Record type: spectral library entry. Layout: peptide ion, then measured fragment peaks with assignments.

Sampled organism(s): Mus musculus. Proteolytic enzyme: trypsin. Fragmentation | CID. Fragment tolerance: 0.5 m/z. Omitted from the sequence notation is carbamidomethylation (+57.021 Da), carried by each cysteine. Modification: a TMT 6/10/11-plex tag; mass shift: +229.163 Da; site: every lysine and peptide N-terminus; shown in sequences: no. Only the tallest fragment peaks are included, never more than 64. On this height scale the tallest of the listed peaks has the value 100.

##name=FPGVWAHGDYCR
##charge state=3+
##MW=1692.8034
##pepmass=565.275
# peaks
301.9[10]
376.2[17]
377.2[10]
393.1[9]
394.9[7]
404.3[100] y6++
408.8[14]
422.3[14]
439.7[15]
444.3[12] b6++
454.1[9]
474.5[6]
475.3[14]
476.3[6]
498.1[30] y3+
499.0[26]
500.0[10]
501.1[13]
512.6[31] b7++
513.3[24]
515.3[5]
518.6[11]
530.2[11]
531.3[8]
532.4[15] b8-H2O++ or y8++
533.0[16]
535.1[7]
539.3[15]
541.4[21] b8++
544.4[7]
547.0[20]
548.0[17]
551.2[15]
552.0[5]
554.6[5]
556.9[36]
559.6[46]
595.2[38]
598.8[41] b9++
600.9[5]
602.2[10]
603.2[7]
613.2[16] y4+
628.4[26]
630.2[56] b4+
631.2[19] b4+ 13C
659.3[16] y11++
660.1[5]
670.0[77] y5+
671.0[34] y5+ 13C
680.3[6] b10++
758.3[8]
760.5[12] b11++
768.9[6]
807.1[45] y6+
808.0[17] y6+ 13C
809.0[7]
816.2[16] b5+
817.3[12]
835.7[16]
878.1[12] y7+
879.3[7] y7+ 13C
887.2[44] b6+
888.4[39]
END
Certainty: 99%

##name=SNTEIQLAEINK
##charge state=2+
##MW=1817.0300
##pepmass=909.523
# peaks
376.2[14] y1+
431.1[5] b2+
473.2[4] y2-NH3+
490.2[28] y2+
532.1[7] b3+
603.2[36] y3+
633.1[6] a4+
661.1[39] b4+
693.9[4]
694.8[4]
732.2[33] y4+
746.3[5] a5+
774.1[34] b5+
775.3[5] b5+ 13C
803.2[39] y5+
804.2[4] y5+ 13C
823.2[11]
824.1[9]
830.4[5]
844.7[4]
848.3[6]
874.3[15] a6+
875.1[14]
878.7[5]
883.0[13]
884.9[16]
886.3[10]
887.3[15]
888.5[34]
891.6[14]
892.3[7]
893.2[10]
894.4[6]
897.9[8]
900.6[100] p-H2O++
902.1[26] b6+
903.1[5] b6+ 13C
916.2[22] y6+
925.5[10]
931.5[30]
966.3[4]
1015.3[34] b7+
1016.4[6] b7+ 13C
1027.4[9] y7-NH3+
1044.6[36] y7+
1086.5[30] b8+
1157.5[26] y8+
1158.6[5] y8+ 13C
1215.4[41] b9+
1216.5[6] b9+ 13C
1286.4[11] y9+
1328.4[23] b10+
1329.4[5] b10+ 13C
1387.6[6] y10+
1442.4[10] b11+
1443.4[7] b11+ 13C
1460.5[5]
1501.5[6] y11+
1588.6[8]
1659.6[8]
1660.6[14]
1661.6[10]
1662.7[12]
1663.7[14]
END
Certainty: 99%

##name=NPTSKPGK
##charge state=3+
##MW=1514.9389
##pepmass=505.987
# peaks
230.2[10]
270.0[2]
316.2[5] a1+
343.3[2]
344.2[21] b1+
345.2[2]
376.2[2] y1+
418.0[3]
433.2[2] y2+
441.3[1]
444.4[5] y4++
453.4[2]
454.5[2]
462.9[2]
463.9[9]
467.9[1]
470.8[4]
472.4[3]
473.8[10]
479.5[18]
481.6[2]
484.6[3]
485.5[2]
487.9[6] y5++
490.2[5]
491.3[9]
493.8[34] b5++
495.1[4]
495.7[1]
496.7[3]
497.3[3]
500.2[21] p-H2O+++
529.1[1]
530.2[23] y3+
531.2[4] y3+ 13C
538.2[3]
542.3[2]
543.2[2]
570.7[2]
577.9[3]
579.8[4]
586.9[75] y7++
588.3[1]
626.3[2]
629.2[1]
634.5[1]
635.2[2]
643.8[25]
646.1[1]
666.3[1]
670.7[4]
671.4[2]
672.3[6]
679.6[65]
680.9[100]
695.1[1]
741.1[1]
831.3[1]
END
Certainty: 99%

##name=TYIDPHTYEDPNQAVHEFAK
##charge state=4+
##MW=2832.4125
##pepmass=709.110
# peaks
235.1[4]
376.2[1]
430.6[2] y5++
447.1[2]
594.2[3] y3+
595.2[1] y3+ 13C
626.8[1]
653.3[1]
666.6[1]
672.5[5] y15+++
675.6[7]
676.2[5] y10-H2O++
684.1[1]
685.1[12]
685.9[13] y10++
688.4[2]
695.4[3]
698.8[100] y16-H2O+++ or b16-NH3+++
700.3[1]
722.1[58] b4+
723.3[24]
725.1[1]
733.0[2]
743.0[10] y11++ or y17+++
744.1[2]
760.1[3]
807.0[1]
807.8[2]
833.4[3]
860.2[2]
869.1[2]
888.7[4] y13++
889.6[2]
930.2[3] y14-H2O++
931.1[3]
939.6[22] y14++
941.0[1]
END
Certainty: 99%